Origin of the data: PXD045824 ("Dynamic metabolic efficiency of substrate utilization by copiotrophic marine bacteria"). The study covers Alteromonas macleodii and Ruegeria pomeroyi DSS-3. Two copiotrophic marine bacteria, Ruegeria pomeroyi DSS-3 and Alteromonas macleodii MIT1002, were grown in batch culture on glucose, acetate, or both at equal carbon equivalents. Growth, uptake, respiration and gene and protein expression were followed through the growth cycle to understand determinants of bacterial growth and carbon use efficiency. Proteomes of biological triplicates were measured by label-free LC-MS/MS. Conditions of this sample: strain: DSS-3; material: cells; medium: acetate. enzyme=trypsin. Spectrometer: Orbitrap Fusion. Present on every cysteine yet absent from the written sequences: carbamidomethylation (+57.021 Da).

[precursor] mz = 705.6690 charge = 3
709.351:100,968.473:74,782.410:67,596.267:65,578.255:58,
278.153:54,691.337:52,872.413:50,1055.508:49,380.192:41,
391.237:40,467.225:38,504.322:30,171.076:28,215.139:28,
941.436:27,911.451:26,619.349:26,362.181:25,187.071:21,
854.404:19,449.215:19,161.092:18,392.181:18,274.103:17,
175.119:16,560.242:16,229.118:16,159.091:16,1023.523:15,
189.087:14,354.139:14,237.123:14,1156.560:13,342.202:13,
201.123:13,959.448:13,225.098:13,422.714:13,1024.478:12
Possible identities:
1) EIHSELYSTSGEYDLLMK [secure]
Elemental formula: C93H143N21O33S | Error: -1.2 ppm | Intensity explained: 92% | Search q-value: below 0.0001 | From protein: Transcription regulator AsnC/Lrp ligand binding domain-containing protein (SPO1164, Q5LU91) | Location: 43-60 | Observed mass: 2113.985 Da
What each peak is: 161.092 (internal-ST-CO), 171.076 (internal-ST-H2O), 187.071 (internal-GE), 189.087 (internal-ST), 201.123 (internal-DL-CO), 215.139 (a2), 225.098 (internal-HS), 229.118 (internal-DL), 274.103 (internal-SGE), 278.153 (y2), 342.202 (internal-DLL), 354.139 (internal-HSE), 362.181 (b3-H2O), 380.192 (b3), 391.237 (y3), 392.181 (internal-YDL), 449.215 (b4-H2O), 467.225 (b4), 504.322 (y4), 578.255 (b5-H2O), 596.267 (b5), 619.349 (y5), 691.337 (b6-H2O), 709.351 (b6), 782.410 (y6), 854.404 (b7-H2O), 872.413 (b7), 911.451 (y7), 941.436 (b8-H2O), 959.448 (b8), 968.473 (y8), 1055.508 (y9), 1156.560 (y10)